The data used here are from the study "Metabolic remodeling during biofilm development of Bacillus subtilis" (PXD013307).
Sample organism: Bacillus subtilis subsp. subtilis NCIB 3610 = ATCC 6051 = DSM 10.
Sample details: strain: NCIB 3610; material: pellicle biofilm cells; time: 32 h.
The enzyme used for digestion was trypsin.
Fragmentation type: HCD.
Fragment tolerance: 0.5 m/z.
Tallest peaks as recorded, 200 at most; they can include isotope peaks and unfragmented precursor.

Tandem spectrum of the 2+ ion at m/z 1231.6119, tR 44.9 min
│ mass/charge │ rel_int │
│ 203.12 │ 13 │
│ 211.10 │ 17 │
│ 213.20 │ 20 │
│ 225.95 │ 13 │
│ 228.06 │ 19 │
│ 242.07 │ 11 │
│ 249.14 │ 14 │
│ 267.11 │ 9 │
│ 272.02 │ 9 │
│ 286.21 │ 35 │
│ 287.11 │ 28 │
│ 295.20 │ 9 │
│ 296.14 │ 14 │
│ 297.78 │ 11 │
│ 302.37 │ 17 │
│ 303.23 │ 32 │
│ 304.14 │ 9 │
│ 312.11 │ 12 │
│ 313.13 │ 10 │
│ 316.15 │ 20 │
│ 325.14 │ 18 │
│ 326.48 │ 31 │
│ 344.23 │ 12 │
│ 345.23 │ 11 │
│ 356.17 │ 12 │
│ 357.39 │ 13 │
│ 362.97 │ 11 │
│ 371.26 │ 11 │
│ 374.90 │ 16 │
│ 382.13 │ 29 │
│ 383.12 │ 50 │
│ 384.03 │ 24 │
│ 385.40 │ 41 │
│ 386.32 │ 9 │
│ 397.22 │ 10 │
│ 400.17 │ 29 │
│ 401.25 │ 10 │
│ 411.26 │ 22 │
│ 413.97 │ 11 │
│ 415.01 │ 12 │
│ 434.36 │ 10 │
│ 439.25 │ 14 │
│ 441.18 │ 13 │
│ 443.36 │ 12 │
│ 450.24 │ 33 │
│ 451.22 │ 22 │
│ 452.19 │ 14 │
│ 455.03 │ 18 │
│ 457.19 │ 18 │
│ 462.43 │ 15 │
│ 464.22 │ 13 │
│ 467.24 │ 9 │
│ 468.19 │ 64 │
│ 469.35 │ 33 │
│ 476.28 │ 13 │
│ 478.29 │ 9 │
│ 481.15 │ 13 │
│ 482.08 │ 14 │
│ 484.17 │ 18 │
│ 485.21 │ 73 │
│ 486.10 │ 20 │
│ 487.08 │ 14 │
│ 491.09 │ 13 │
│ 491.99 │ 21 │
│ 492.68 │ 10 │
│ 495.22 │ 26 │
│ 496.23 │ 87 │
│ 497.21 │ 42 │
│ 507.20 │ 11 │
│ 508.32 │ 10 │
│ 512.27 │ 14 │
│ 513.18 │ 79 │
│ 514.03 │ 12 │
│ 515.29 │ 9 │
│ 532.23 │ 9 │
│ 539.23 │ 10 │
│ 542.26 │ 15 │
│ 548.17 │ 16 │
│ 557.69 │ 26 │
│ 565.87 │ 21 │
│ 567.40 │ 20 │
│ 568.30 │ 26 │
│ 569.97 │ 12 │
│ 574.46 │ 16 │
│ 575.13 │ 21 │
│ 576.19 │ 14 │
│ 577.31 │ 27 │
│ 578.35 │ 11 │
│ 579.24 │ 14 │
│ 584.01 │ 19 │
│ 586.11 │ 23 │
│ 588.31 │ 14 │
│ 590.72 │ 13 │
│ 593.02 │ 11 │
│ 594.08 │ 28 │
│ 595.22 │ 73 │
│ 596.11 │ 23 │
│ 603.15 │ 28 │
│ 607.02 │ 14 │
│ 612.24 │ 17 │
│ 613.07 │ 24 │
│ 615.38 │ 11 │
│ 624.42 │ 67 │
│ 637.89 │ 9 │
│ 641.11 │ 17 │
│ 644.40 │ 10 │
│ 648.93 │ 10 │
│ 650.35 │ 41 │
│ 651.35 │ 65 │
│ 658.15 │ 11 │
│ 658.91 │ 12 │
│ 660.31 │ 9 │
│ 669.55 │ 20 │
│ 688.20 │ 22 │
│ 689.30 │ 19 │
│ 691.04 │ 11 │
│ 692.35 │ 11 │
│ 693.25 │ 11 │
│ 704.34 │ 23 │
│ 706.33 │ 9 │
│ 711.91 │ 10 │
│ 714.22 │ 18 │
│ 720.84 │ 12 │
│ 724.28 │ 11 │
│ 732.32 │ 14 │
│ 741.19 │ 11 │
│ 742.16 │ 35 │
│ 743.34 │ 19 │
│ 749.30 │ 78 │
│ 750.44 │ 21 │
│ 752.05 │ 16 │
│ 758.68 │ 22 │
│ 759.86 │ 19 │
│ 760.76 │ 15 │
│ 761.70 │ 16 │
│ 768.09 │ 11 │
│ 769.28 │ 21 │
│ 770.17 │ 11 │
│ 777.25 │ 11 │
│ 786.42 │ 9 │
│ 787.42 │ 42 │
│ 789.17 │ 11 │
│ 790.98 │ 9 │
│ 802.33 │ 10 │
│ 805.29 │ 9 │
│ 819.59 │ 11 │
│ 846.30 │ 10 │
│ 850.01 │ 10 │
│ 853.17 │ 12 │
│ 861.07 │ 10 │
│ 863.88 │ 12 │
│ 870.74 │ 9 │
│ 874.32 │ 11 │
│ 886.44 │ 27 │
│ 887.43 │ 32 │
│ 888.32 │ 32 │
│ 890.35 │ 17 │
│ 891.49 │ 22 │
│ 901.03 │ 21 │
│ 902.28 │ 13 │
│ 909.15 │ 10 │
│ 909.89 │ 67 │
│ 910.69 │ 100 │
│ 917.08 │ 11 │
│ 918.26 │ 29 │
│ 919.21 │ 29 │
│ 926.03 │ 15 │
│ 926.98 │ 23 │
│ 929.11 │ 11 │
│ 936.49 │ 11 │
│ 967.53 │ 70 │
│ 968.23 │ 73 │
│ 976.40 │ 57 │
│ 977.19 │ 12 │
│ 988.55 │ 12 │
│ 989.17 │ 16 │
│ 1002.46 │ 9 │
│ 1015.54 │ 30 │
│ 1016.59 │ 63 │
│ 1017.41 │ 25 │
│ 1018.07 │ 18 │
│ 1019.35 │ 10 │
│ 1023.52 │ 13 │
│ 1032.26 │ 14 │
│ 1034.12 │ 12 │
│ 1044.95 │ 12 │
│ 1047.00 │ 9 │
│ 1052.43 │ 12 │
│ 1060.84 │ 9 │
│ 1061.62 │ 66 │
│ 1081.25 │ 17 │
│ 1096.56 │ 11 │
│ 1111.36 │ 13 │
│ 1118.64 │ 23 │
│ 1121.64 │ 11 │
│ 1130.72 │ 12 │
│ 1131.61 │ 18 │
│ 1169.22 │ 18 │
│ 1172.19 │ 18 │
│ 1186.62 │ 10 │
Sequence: QVDGIVFMGGNITDEHVAEFKR
Conf.: 0.99
Mods: none
Formula: C108H168N30O34S
Backbone bonds with an ion: 12 of 21
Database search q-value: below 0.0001
From protein: Catabolite control protein A (ccpA, P25144)
Location: 117-138
Order taken from the database: Q1-V2, D3-G4, F7-M8, G9-D14, K21-R22
Explained peaks:
211.10,b2-NH3
228.06,b2
303.23,y2
325.14,b3-H2O
382.13,b4-H2O
383.12,b4-NH3
400.17,b4
401.25,b4 iso1
450.24,y3
495.22,b5-H2O
496.23,b5-NH3
513.18,b5
514.03,b5 iso1
579.24,y4
595.22,b6-NH3
596.11,b6-NH3 iso1
612.24,b6
650.35,y5
749.30,y6
750.44,y6 iso1
886.44,y7
890.35,b8
1015.54,y8